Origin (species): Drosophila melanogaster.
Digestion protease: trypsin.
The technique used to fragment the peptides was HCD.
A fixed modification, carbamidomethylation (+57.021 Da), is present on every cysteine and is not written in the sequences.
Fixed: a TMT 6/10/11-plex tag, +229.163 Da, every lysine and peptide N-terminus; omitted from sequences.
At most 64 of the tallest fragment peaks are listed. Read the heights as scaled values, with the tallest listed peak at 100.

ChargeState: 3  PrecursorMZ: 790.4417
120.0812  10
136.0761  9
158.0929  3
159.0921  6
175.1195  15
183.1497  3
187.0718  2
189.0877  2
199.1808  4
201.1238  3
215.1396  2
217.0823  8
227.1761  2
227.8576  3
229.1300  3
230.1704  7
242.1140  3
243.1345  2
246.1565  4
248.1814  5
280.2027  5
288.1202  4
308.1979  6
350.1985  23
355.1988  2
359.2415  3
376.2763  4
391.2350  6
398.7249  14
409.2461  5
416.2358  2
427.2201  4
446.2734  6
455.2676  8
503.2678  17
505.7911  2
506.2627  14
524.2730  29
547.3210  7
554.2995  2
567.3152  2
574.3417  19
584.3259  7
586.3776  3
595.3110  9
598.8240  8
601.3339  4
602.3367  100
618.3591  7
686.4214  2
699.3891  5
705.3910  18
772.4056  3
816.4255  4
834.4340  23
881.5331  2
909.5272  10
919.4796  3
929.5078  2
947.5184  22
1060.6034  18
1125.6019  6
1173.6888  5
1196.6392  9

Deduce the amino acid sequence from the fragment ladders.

Neutral mass 2368.303 Da (precursor m/z 790.4417, 3+).

y series, C-terminal residue first, counted from water plus a proton (19.018):
y1 175.1195: +156.1017 = R
y2 246.1565: +71.0370 = A
y3 359.2415: +113.0850 = L/I
y4 446.2734: +87.0319 = S
y5 547.3210: +101.0476 = T
y6 618.3591: +71.0381 = A
y7 705.3910: +87.0319 = S
y8 834.4340: +129.0430 = E
y9 947.5184: +113.0844 = L/I
y10 1060.6034: +113.0850 = L/I
y11 1173.6888: +113.0854 = L/I
Last y ion to MH+: 1195.62 = a stretch that the mass alone does not identify

The b series is read from the N-terminus and starts from a proton (1.007):
b(n) 416.2358: +415.2285 = a gap, perhaps W, or A + D, or E + G, after taking off the terminal +229.16
b(n) 503.2678: +87.0320 = S
b(n) 602.3367: +99.0689 = V
b(n) 699.3891: +97.0524 = P
b(n) 909.5272: +210.1381 = a gap, perhaps L/I + P
b(n) 1125.6019: +216.0747 = a gap, perhaps D + T, or E + S
b(n) 1196.6392: +71.0373 = A

These singly charged ions give only part of the sequence: [gap 415.2285]SVP[gap 210.1381][gap 216.0747]ALLLESATSLAR. Read L as L or I.

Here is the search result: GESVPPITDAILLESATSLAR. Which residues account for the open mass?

[TMT6plex]-GE accounts for the 415.2285 gap (calc. 415.227).
PI accounts for the 210.1381 gap (calc. 210.137).
TD accounts for the 216.0747 gap (calc. 216.075).
The whole peptide comes to 2368.305 Da, against 2368.303 measured.

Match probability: 99%
Fragment matches: y1-NH3 158.0929; y1 175.1195; int DA 187.0718; int TS 189.0877; int IL-CO 199.1808; int SL 201.1238; int IT 215.1396; int ES 217.0823; int IL 227.1761; y2-NH3 229.1300; cleaved tag 230.1704; int LE 243.1345; y2 246.1565; int TDA 288.1202; int PPI 308.1979; y3 359.2415; int PPIT 409.2461; b2 416.2358; int PITD 427.2201; y4 446.2734; b3 503.2678; int PPITD 524.2730; y5 547.3210; a4 574.3417; b4-H2O 584.3259; int PPITDA 595.3110; y6-NH3 601.3339; b4 602.3367; y6 618.3591; b5 699.3891; y7 705.3910; y8-H2O 816.4255; y8 834.4340; a7 881.5331; b7 909.5272; y9-H2O 929.5078; y9 947.5184; y10 1060.6034; b9 1125.6019; y11 1173.6888; b10 1196.6392